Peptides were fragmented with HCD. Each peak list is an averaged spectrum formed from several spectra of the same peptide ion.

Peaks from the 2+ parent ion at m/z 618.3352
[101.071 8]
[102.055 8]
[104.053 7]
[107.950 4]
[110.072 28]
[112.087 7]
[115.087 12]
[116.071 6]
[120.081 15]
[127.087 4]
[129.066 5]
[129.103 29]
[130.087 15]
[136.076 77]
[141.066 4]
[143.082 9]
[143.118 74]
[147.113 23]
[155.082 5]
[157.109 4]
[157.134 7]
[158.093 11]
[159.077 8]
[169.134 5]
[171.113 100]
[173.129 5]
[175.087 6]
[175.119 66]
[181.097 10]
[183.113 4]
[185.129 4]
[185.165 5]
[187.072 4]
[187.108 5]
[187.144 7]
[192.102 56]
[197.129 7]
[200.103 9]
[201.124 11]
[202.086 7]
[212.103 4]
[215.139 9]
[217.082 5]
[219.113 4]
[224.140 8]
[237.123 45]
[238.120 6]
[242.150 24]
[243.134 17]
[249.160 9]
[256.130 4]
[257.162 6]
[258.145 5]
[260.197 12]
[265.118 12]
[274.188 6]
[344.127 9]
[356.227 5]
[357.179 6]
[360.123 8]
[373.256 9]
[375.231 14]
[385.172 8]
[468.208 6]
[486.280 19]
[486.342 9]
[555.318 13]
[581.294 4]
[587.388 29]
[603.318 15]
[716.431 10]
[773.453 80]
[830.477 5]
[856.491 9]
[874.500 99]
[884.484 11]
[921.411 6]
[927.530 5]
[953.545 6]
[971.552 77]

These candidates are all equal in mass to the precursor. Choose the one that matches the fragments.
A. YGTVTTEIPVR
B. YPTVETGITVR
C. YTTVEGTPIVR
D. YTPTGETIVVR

D. b and y ion matches: 2 for A, 4 for B, 5 for C and 11 for D.

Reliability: 99%
Marked peaks: imm E (102.055); imm R-17 (112.087); imm Y (136.076); int(TG-18) (141.066); y1-18 (157.109); y1-17 (158.093); int(TG) (159.077); y1 (175.119); int(GE) (187.072); int(TI-28) (187.144); int(TI-18) (197.129); int(TI) (215.139); a2 (237.123); int(PTG-18) (238.120); int(PTG) (256.130); y2-17 (257.162); b2 (265.118); y2 (274.188); y3-17 (356.227); int(TPTG) (357.179); y3 (373.256); int(PTGE) (385.172); y9^2 (486.280); y4 (486.342); y5 (587.388); y6 (716.431); y7 (773.453); y8-18 (856.491); y8 (874.500); y9-18 (953.545); y9 (971.552)